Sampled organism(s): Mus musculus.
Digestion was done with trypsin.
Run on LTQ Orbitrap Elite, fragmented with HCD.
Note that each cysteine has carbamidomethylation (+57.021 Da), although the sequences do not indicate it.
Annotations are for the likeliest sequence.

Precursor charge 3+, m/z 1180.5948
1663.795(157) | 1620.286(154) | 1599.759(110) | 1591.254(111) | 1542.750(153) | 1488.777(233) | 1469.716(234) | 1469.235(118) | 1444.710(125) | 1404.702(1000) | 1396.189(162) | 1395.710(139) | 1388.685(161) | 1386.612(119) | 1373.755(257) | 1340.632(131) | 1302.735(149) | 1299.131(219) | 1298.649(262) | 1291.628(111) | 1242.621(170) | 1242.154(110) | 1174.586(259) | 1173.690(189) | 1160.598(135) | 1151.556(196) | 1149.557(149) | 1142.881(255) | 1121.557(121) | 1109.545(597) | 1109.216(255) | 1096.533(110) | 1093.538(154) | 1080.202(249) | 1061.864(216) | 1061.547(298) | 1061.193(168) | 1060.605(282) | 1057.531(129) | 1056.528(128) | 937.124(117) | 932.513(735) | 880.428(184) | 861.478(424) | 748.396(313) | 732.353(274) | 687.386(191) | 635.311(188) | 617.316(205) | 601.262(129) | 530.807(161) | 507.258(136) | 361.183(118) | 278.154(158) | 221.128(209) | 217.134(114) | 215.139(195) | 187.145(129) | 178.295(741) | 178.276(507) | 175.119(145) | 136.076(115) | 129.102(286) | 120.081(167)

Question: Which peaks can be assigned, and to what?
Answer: 120.081: immonium F, 136.076: immonium Y, 175.119: y1, 187.145: a2, 215.139: b2, 507.258: y5, 530.807: y10²⁺, 635.311: y6, 687.386: y13²⁺, 732.353: b7, 748.396: y7, 861.478: y8, 932.513: y9, 1057.531: b10, 1060.605: y10, 1080.202: y29³⁺, 1096.533: y20²⁺, 1109.216: y30³⁺, 1109.545: y30³⁺ isotope, 1160.598: y21²⁺, 1173.690: y11, 1174.586: precursor-H2O³⁺, 1298.649: y23²⁺, 1302.735: y12, 1373.755: y13, 1395.710: y25-H2O²⁺, 1396.189: y25-NH3²⁺, 1404.702: y25²⁺, 1444.710: b26-NH3²⁺, 1469.235: y26²⁺, 1488.777: y14, 1542.750: y27²⁺

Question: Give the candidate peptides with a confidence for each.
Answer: ITSGPFEPDLYKSEMEVQDAELKALLQSSASR
Chance of being right: 0.99